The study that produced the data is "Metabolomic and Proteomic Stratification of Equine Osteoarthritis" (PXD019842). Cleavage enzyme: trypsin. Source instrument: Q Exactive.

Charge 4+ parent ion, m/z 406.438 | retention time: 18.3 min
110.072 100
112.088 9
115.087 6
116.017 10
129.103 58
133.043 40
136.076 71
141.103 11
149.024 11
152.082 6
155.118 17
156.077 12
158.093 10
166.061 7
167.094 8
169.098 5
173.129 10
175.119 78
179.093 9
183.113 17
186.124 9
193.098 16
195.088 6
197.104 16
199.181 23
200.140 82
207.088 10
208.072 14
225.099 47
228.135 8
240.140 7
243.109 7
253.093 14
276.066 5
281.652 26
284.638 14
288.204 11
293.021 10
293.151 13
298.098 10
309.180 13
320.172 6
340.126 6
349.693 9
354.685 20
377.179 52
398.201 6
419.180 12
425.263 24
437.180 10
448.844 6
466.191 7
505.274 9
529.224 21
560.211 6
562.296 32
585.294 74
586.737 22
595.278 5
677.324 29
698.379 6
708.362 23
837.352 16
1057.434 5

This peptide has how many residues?
14 residues in total.

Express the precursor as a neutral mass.
That works out to 1621.723 Da: (m/z − 1.00728) × 4.

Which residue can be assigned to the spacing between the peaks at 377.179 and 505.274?
The spacing of 128.095 matches lysine (K), whose residue mass is 128.095.

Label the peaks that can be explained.
175.12 y1, 377.18 y3, 505.27 y4, 169.10 y4+++, 562.30 y5, 281.65 y5++, 677.32 y6, 837.35 y7, 419.18 y7++, 1057.43 y9, 529.22 y9++, 586.74 y10++, 437.18 y11+++, 466.19 y12+++, 158.09 y1-NH3, 199.18 a2, 186.12 int. GK, 197.10 int. SH-CO, 207.09 int. SH-H2O, 225.10 int. SH, 253.09 int. HN[+0.9840], 276.07 int. C[+57.0215]D, 340.13 int. SHN[+0.9840], 110.07 H immonium, 112.09 R-NH3 immonium, 133.04 C(cam) immonium, 136.08 Y immonium

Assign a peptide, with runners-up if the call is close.
LISHN[+0.9840]GYC[+57.0215]DGKSDR
Estimated confidence: very strong

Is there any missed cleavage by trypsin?
The peptide has 1, after K11.

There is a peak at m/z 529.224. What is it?
You are looking at y9++ at m/z 529.224, which corresponds to the last 9 residues (GYCDGKSDR), charge 2+.

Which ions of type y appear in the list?
y1, y3, y4, y5, y6, y7, y9, y10, y11 and y12.

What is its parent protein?
Retinol-binding protein 4 (RBP4, Q28369), residues 185 to 198; number of other genes with the same peptide: 1.